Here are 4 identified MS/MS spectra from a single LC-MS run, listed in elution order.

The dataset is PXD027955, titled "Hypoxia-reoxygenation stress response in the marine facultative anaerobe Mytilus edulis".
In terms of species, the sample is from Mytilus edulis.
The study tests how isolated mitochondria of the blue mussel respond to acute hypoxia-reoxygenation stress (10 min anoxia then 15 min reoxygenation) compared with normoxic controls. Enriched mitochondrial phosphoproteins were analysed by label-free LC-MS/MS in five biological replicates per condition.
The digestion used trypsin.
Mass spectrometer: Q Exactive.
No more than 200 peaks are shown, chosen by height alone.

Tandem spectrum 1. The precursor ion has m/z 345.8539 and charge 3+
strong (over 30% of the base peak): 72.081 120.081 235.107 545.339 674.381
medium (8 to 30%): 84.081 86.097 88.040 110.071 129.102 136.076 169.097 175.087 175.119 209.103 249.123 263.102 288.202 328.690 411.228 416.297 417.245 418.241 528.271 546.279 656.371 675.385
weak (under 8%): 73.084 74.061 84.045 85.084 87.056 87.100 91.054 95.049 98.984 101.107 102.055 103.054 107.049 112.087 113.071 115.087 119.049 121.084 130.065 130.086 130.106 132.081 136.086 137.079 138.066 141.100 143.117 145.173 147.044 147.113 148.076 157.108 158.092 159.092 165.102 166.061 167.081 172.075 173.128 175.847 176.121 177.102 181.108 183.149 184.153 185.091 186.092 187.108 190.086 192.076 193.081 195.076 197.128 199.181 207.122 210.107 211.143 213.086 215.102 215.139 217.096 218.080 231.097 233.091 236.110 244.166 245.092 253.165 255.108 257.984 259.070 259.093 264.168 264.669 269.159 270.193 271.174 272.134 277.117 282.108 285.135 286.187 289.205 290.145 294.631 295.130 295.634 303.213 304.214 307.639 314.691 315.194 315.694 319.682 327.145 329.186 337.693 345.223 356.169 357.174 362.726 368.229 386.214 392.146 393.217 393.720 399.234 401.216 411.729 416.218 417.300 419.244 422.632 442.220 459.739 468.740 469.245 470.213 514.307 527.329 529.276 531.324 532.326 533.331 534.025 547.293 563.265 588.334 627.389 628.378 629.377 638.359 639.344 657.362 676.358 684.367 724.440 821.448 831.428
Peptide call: VDFEEIRK (secure, 99%)
Calculated mass: 1034.5397 Da; Precursor error: +0.2 ppm; Bond coverage: 7 of 7; Measured neutral mass: 1034.540 Da
Interpreted peaks: 72.081 = imm(V) | 73.084 = imm(V) 13C | 74.061 = y1(2+) | 84.045 = imm(E-18) | 84.081 = imm(K-17) | 85.084 = imm(K-17) 13C | 86.097 = imm(L/I) | 87.100 = imm(L/I) 13C | 88.040 = imm(D) | 101.107 = imm(K) | 102.055 = imm(E) | 112.087 = imm(R-17) | 120.081 = imm(F) | 121.084 = imm(F) 13C | 129.102 = y1-18 | 130.086 = y1-17 | 130.106 = y1-18 13C | 147.113 = y1 | 187.108 = a2 | 215.102 = b2 | 231.097 = int. EE-28 | 235.107 = int. DF-28 | 236.110 = int. DF-28 13C | 249.123 = int. FE-28 | 259.093 = int. EE | 263.102 = int. DF | 264.168 = y4-18(2+) | 264.669 = y4-18(2+) 13C | 270.193 = int. IR | 277.117 = int. FE | 286.187 = y2-17 | 303.213 = y2 | 304.214 = y2 13C | 328.690 = y5-18(2+) | 337.693 = y5(2+) | 392.146 = int. DFE | 399.234 = int. EIR | 411.228 = y6(2+) | 411.729 = y6(2+) 13C | 416.297 = y3 | 417.300 = y3 13C | 459.739 = y7-18(2+) | 468.740 = y7(2+) | 469.245 = y7(2+) 13C | 527.329 = y4-18 | 545.339 = y4 | 656.371 = y5-18 | 674.381 = y5 | 675.385 = y5 13C | 821.448 = y6
Probable second peptide in the scan: AHFNYDPLKDR, charge 4, m/z 344.67; its peaks: 175.119 = y1 | 209.103 = b2 | 290.145 = y2 | 356.169 = b3 | 418.241 = y3 | 470.213 = b4 | 531.324 = y4 | 628.378 = y5

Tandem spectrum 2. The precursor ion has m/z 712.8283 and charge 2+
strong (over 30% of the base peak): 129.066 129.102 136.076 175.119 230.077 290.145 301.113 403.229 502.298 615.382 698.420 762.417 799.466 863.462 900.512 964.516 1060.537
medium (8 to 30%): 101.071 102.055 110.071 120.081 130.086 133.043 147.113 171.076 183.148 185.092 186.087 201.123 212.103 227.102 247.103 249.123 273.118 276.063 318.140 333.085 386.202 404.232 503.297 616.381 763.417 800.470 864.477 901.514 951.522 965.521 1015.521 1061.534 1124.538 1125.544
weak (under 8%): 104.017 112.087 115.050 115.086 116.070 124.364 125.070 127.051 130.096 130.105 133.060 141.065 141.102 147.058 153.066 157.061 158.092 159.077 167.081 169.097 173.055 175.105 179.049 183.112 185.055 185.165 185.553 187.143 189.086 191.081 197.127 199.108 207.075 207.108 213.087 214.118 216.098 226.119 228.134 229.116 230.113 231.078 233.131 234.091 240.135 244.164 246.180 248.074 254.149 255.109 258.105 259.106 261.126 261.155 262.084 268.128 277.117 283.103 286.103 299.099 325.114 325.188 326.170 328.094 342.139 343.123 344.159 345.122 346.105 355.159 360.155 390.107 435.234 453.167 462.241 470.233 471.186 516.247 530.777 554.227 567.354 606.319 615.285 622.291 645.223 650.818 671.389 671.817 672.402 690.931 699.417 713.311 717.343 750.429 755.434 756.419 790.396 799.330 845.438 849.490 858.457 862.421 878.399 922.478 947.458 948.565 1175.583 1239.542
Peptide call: AGGDC[+57.0215]TTM[+15.9949]LVLDR (secure, 99%)
Calculated mass: 1423.6436 Da; Precursor error: -1.1 ppm; Bond coverage: 11 of 12; Measured neutral mass: 1423.642 Da
Interpreted peaks: 101.071 = a2 | 112.087 = imm(R-17) | 115.050 = int. GG | 129.066 = b2 | 133.043 = imm(C(cam)) | 158.092 = a3 | 173.055 = int. GD | 175.119 = y1 | 186.087 = b3 | 201.123 = int. LD-28 | 229.116 = int. LD | 230.077 = int. GGD | 231.078 = int. GGD 13C | 233.131 = int. M[+15.9949]L-28 | 234.091 = int. C[+57.0215]T-28 | 261.126 = int. M[+15.9949]L | 262.084 = int. C[+57.0215]T | 273.118 = y2-17 | 276.063 = int. DC[+57.0215] | 283.103 = b4-18 | 290.145 = y2 | 301.113 = b4 | 333.085 = int. GDC[+57.0215] | 386.202 = y3-17 | 390.107 = int. GGDC[+57.0215] | 403.229 = y3 | 404.232 = y3 13C | 502.298 = y4 | 503.297 = y4 13C | 615.382 = y5 | 616.381 = y5 13C | 645.223 = b7-18 | 698.420 = y6-64 | 699.417 = y6-64 13C | 762.417 = y6 | 763.417 = y6 13C | 799.466 = y7-64 | 800.470 = y7-64 13C | 863.462 = y7 | 900.512 = y8-64 | 901.514 = y8-64 13C | 964.516 = y8 | 965.521 = y8 13C | 1060.537 = y9-64 | 1061.534 = y9-64 13C | 1124.538 = y9 | 1125.544 = y9 13C

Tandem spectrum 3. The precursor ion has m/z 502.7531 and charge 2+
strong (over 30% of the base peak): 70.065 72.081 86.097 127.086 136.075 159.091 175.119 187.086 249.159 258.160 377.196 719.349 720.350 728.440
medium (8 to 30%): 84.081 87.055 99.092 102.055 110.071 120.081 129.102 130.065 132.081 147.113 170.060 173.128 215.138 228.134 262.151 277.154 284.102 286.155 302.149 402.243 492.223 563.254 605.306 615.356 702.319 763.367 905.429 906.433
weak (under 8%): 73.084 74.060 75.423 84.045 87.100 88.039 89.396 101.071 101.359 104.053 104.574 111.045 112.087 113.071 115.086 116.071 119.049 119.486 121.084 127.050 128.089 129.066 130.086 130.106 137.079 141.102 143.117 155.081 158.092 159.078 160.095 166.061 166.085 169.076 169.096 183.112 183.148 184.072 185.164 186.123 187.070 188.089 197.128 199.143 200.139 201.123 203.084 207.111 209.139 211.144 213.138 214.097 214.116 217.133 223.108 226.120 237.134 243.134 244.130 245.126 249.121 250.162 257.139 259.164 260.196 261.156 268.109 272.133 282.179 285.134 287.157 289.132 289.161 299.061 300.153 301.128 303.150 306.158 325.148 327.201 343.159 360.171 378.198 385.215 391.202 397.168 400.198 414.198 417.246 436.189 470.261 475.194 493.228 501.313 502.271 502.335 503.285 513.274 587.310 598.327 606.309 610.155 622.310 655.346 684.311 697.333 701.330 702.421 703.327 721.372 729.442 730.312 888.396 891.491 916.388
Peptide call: VWNLDAMR (secure, 99%)
Calculated mass: 1003.4909 Da; Precursor error: +0.7 ppm; Bond coverage: 7 of 7; Measured neutral mass: 1003.492 Da
Interpreted peaks: 72.081 = imm(V) | 73.084 = imm(V) 13C | 86.097 = imm(L/I) | 87.055 = imm(N) | 87.100 = imm(L/I) 13C | 88.039 = imm(D) | 104.053 = imm(M) | 112.087 = imm(R-17) | 158.092 = y1-17 | 159.078 = int. DA-28 | 159.091 = imm(W) | 160.095 = imm(W) 13C | 175.119 = y1 | 187.070 = int. DA | 200.139 = int. NL-28 | 203.084 = int. AM | 228.134 = int. NL | 258.160 = a2 | 259.164 = a2 13C | 286.155 = b2 | 287.157 = b2 13C | 289.132 = y2-17 | 300.153 = int. LDA | 301.128 = int. WN | 306.158 = y2 | 343.159 = int. NLD | 360.171 = y3-17 | 377.196 = y3 | 378.198 = y3 13C | 400.198 = b3 | 414.198 = int. NLDA | 475.194 = y4-17 | 492.223 = y4 | 493.228 = y4 13C | 605.306 = y5 | 606.309 = y5 13C | 702.319 = y6-17 | 703.327 = y6-17 13C | 719.349 = y6 | 720.350 = y6 13C | 888.396 = y7-17 | 905.429 = y7 | 906.433 = y7 13C

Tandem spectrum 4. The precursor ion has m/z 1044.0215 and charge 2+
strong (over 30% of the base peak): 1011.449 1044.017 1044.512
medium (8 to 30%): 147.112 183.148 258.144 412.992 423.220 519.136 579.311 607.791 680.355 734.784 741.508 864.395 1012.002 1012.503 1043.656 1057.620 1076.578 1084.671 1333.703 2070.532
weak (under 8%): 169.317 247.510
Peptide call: EFDQPHKEPWLTGVFEK (probable, 90%)
Calculated mass: 2086.0160 Da; Precursor error: +6.0 ppm; Bond coverage: 6 of 16; Measured neutral mass: 2086.028 Da
Interpreted peaks: 147.112 = y1 | 258.144 = y2-18 | 423.220 = y3 | 579.311 = y5 | 680.355 = y6 | 864.395 = b7-18 | 1011.449 = b8 | 1044.017 = parent(2+) | 1044.512 = parent(2+) 13C | 1076.578 = y9 | 1333.703 = y11